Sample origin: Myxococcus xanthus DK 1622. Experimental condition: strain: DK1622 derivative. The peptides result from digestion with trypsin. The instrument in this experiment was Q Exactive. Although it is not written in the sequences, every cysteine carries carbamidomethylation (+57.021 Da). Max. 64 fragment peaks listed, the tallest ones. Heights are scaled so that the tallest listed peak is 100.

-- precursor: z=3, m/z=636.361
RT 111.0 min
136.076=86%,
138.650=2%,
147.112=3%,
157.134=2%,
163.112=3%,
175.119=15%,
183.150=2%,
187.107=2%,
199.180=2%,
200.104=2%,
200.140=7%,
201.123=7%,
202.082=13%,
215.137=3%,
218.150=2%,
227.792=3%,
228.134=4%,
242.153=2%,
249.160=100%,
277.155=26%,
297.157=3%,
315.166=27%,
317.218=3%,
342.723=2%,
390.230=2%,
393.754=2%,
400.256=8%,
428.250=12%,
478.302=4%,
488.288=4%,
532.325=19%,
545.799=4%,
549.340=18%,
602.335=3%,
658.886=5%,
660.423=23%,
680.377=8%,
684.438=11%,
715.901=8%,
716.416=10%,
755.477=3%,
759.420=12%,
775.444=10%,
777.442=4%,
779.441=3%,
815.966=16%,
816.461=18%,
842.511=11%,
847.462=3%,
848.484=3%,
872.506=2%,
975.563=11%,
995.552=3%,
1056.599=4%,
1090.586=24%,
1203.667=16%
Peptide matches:
  YILSNLIDSLDKPFIR 99%
Modifications: none
Elemental formula: C89H143N21O25
Bonds covered: 12 of 15
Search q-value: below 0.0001
Organism: Myxococcus xanthus
Measured neutral mass: 1906.061 Da
Peaks accounted for:
136.076=86% "Imm-Y",
138.650=2% "unknown",
147.112=3% "unknown",
157.134=2% "unknown",
163.112=3% "unknown",
175.119=15% "y(1)",
183.150=2% "unknown",
187.107=2% "unknown",
199.180=2% "unknown",
200.104=2% "unknown",
200.140=7% "NL-CO internal",
201.123=7% "LS internal",
202.082=13% "SN internal",
215.137=3% "unknown",
218.150=2% "unknown",
227.792=3% "unknown",
228.134=4% "NL internal",
242.153=2% "unknown",
249.160=100% "a(2)",
277.155=26% "b(2)",
297.157=3% "LSN-H2O internal",
315.166=27% "LSN internal",
317.218=3% "unknown",
342.723=2% "unknown",
390.230=2% "unknown",
393.754=2% "unknown",
400.256=8% "unknown",
428.250=12% "ILSN internal",
478.302=4% "unknown",
488.288=4% "y(8)++",
532.325=19% "y(4)",
545.799=4% "y(9)++",
549.340=18% "unknown",
602.335=3% "y(10)++",
658.886=5% "y(11)++",
660.423=23% "y(5)",
680.377=8% "unknown",
684.438=11% "unknown",
715.901=8% "y(12)++",
716.416=10% "unknown",
755.477=3% "unknown",
759.420=12% "y(13)++",
775.444=10% "y(6)",
777.442=4% "unknown",
779.441=3% "unknown",
815.966=16% "y(14)++",
816.461=18% "y(14)++ M+1",
842.511=11% "unknown",
847.462=3% "unknown",
848.484=3% "unknown",
872.506=2% "y(15)++",
975.563=11% "y(8)",
995.552=3% "unknown",
1056.599=4% "unknown",
1090.586=24% "y(9)",
1203.667=16% "y(10)"